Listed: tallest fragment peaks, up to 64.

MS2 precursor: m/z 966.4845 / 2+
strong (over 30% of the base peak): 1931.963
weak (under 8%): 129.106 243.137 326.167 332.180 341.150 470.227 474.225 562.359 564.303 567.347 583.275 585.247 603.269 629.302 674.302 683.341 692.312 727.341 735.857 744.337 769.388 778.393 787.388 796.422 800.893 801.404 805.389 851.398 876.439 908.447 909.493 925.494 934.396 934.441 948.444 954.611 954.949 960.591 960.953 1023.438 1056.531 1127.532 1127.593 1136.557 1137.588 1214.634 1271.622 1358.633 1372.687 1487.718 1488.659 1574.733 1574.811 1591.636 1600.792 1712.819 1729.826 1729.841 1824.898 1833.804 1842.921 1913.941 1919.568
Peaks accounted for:
1931.963 precursor+
1729.826 b_16+
1842.921 b_17+
796.422 b_7+
1056.531 b_9+
909.493 b_8+
683.341 b_6+
1136.557 y_11+
1487.718 b_14+
1600.792 b_15+
1127.593 b_10+
805.389 y_8+
1271.622 b_12+
1824.898 b_17-H2O+
1712.819 b_16-NH3+
876.439 y_9+
787.388 y_8-H2O+
341.150 b_3-NH3+
332.180 y_3+
800.893 b_15++
1574.811 y_15+
564.303 b_10++
735.857 b_14-NH3++
Proposed sequence: DNKPDLILM[Oxidation]ASGSELEIA - almost certain
Calculated monoisotopic mass: 1930.9558 Da | Mass error: -0.7 ppm | Intensity explained: 73% | Cleavages seen: 11 of 17 | Observed mass: 1930.954 Da | Order not shown by the fragments: D1-K3, P4-L6, S11-G12, S13-E14

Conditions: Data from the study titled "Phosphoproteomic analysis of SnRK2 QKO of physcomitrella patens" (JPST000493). Conditions of this sample: organism: Physcomitrella patens. Protein cleavage by trypsin. Acquired on TripleTOF 5600.